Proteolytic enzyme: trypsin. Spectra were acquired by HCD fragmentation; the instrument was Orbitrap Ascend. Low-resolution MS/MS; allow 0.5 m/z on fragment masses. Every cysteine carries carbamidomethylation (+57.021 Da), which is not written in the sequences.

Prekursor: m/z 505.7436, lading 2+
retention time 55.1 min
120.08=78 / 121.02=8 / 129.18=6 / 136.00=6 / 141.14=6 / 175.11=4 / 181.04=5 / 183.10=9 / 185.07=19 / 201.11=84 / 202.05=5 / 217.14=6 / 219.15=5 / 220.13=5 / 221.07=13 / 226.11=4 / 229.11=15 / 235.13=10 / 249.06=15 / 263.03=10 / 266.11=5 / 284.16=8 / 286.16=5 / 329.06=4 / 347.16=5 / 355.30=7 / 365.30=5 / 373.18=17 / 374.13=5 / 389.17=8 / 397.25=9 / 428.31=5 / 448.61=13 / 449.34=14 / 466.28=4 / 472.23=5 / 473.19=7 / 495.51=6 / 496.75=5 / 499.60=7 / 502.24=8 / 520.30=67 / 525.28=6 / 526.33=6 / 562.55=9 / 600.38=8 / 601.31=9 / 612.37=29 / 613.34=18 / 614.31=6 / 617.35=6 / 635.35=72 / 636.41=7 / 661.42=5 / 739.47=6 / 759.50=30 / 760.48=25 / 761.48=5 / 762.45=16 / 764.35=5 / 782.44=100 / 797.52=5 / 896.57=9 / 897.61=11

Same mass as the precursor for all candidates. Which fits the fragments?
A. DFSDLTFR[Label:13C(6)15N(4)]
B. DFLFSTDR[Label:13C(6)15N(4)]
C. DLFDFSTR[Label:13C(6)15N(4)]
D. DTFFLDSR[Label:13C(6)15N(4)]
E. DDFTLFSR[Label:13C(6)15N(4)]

C
Matching the b and y ions to the spectrum gives 4 for A, 4 for B, 8 for C, 5 for D and 3 for E.

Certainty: firm
Peak identities: 782.44: y6, 201.11: a2, 120.08: F immonium, 635.35: y5, 520.30: y4, 185.07: y1, 373.18: y3, 229.11: b2, 502.24: y4-18, 636.41: y5 iso1, 473.19: b4-18, 355.30: y3-18, 617.35: y5-18, 764.35: y6-18, 286.16: y2, 374.13: y3 iso1